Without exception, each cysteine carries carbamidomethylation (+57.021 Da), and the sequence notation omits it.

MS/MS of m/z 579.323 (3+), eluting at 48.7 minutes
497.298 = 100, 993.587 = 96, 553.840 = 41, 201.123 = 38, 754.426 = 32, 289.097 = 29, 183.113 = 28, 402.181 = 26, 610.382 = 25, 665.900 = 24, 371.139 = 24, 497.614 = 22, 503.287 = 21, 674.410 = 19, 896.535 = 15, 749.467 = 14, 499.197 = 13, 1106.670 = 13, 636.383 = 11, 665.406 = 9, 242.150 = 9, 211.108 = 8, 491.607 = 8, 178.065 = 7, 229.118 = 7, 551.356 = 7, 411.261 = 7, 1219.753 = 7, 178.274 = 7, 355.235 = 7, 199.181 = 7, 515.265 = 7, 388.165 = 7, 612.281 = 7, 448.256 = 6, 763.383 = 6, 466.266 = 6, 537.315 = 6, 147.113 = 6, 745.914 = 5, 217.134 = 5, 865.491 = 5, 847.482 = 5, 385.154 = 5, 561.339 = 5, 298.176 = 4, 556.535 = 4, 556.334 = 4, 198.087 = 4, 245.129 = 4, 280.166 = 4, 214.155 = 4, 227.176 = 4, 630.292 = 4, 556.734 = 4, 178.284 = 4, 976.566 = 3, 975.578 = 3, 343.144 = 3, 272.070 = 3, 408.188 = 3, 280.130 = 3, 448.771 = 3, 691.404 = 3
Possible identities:
#1 EVCQLLPFLVRYAK, 99%
Mods: only the fixed ones
Share of listed intensity explained: 78%
Cleavages seen: 10 of 13
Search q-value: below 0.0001
Order not fixed by the main ion series: E1-V2, R11-A13
Fragment matches:
497.298 = 100 [y8²⁺], 993.587 = 96 [y8], 553.840 = 41 [y9²⁺], 201.123 = 38 [a2], 754.426 = 32 [y12²⁺], 289.097 = 29 [internal CQ], 183.113 = 28 [none], 402.181 = 26 [internal CQL], 610.382 = 25 [y10²⁺], 665.900 = 24 [y11-NH3²⁺], 371.139 = 24 [b3-H2O], 497.614 = 22 [none], 503.287 = 21 [y12³⁺], 674.410 = 19 [y11²⁺], 896.535 = 15 [y7], 749.467 = 14 [y6], 499.197 = 13 [b4-H2O], 1106.670 = 13 [y9], 636.383 = 11 [y5], 665.406 = 9 [none], 242.150 = 9 [internal QL], 211.108 = 8 [b2-H2O], 491.607 = 8 [none], 178.065 = 7 [none], 229.118 = 7 [b2], 551.356 = 7 [none], 411.261 = 7 [none], 1219.753 = 7 [y10], 178.274 = 7 [none], 355.235 = 7 [internal QLL], 199.181 = 7 [internal LL-CO], 515.265 = 7 [internal CQLL], 388.165 = 7 [internal VCQ], 612.281 = 7 [b5-H2O], 448.256 = 6 [none], 763.383 = 6 [none], 466.266 = 6 [none], 537.315 = 6 [y4], 147.113 = 6 [y1], 745.914 = 5 [y12-NH3²⁺], 217.134 = 5 [internal PF-CO], 865.491 = 5 [none], 847.482 = 5 [none], 385.154 = 5 [none], 561.339 = 5 [none], 298.176 = 4 [none], 556.535 = 4 [none], 556.334 = 4 [none], 198.087 = 4 [none], 245.129 = 4 [internal PF], 280.166 = 4 [none], 214.155 = 4 [internal QL-CO], 227.176 = 4 [internal LL], 630.292 = 4 [b5], 556.734 = 4 [none], 178.284 = 4 [none], 976.566 = 3 [y8-NH3], 975.578 = 3 [none], 343.144 = 3 [none], 272.070 = 3 [none], 408.188 = 3 [none], 280.130 = 3 [none], 448.771 = 3 [y7²⁺], 691.404 = 3 [none]

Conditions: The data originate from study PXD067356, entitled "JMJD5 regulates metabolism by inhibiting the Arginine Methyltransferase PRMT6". The study covers Homo sapiens and Mus musculus. Recorded for this sample: genotype: JMJD5 catalytically dead mutant. Proteins were subjected to digestion with trypsin. Acquired on Orbitrap Fusion Lumos with HCD.